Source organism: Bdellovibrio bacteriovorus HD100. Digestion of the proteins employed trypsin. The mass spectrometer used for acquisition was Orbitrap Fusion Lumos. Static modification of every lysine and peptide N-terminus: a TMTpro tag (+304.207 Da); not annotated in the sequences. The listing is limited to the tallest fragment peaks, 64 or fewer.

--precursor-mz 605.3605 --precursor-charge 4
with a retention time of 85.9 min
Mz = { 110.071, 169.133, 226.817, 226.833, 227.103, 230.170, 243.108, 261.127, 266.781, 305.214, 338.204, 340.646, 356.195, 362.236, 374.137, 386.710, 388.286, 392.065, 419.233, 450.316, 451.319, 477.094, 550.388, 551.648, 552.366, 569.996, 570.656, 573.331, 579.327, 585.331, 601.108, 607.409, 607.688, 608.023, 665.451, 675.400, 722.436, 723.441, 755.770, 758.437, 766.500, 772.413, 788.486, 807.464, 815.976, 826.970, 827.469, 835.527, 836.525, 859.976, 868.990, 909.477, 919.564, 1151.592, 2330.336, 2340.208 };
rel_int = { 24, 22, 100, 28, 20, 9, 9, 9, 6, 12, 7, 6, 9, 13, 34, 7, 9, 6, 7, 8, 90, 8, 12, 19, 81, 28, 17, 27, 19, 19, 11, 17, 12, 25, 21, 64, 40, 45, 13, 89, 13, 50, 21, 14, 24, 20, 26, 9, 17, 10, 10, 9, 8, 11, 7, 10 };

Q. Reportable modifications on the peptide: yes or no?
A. No, nothing to report.

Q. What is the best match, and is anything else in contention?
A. GLEAIITDRIEHTLTK (confident)

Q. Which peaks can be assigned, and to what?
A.
- 110.071: immonium H
- 305.214: whole tag
- 362.236: b1+
- 451.319: y1+
- 551.648: b12+++
- 552.366: y2+
- 585.331: b13+++
- 601.108: precursor-NH3++++
- 665.451: y3+
- 675.400: b4+
- 758.437: b11++
- 766.500: y4+
- 788.486: b5+
- 807.464: y11-NH3++
- 815.976: y11++
- 826.970: b12++
- 827.469: b12++ isotope

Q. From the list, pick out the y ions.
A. y1, y2, y3, y4 and y11.